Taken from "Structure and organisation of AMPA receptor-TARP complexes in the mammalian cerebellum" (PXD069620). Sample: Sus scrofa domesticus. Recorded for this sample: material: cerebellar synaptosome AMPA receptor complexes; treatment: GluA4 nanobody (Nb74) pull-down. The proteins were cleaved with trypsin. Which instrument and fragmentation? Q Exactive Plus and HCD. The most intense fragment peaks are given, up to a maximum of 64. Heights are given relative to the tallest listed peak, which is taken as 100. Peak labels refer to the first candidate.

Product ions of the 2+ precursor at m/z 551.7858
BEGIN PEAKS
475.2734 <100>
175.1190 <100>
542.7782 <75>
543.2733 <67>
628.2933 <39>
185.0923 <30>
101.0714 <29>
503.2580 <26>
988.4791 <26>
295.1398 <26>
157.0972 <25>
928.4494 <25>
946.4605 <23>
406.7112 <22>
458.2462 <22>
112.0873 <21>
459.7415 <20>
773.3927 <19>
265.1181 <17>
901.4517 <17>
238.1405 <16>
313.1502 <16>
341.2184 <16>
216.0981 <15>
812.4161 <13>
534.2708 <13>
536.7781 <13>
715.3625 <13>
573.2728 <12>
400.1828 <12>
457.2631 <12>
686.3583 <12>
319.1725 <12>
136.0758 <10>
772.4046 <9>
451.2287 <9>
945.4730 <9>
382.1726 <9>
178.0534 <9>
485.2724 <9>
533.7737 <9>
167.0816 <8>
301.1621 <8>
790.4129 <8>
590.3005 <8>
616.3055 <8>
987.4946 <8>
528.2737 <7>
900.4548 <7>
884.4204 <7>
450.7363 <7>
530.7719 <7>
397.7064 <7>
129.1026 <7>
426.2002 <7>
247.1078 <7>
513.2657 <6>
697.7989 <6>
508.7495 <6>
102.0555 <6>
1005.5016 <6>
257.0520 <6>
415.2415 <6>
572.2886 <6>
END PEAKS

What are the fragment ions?
101.0714: Imm-Q, 112.0873: Imm-R-NH3, 157.0972: a2, 167.0816: b2-H2O, 175.1190: y1, 185.0923: b2, 216.0981: SQ internal, 295.1398: b3-H2O, 301.1621: GSR internal, 313.1502: b3, 382.1726: b4-H2O, 400.1828: b4, 450.7363: y8-H2O^2, 451.2287: y8-NH3^2, 457.2631: y4-H2O, 458.2462: y4-NH3, 459.7415: y8^2, 475.2734: y4, 485.2724: a5, 503.2580: y9^2, 513.2657: b5, 542.7782: precursor-H2O^2, 543.2733: precursor-NH3^2, 572.2886: y5-H2O, 573.2728: y5-NH3, 590.3005: y5, 628.2933: b6, 686.3583: y6-NH3, 772.4046: y7-H2O, 773.3927: y7-NH3, 790.4129: y7, 900.4548: a9, 901.4517: y8-NH3, 928.4494: b9, 987.4946: y9-H2O, 988.4791: y9-NH3, 1005.5016: y9

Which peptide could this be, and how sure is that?
PSQSLDGSRR [confident, 99%]

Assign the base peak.
For m/z 475.2734, the assignment is y4: the last 4 residues (GSRR), charge 1+.

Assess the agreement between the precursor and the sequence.
Theory gives m/z 551.7836; the error is then +4.0 ppm.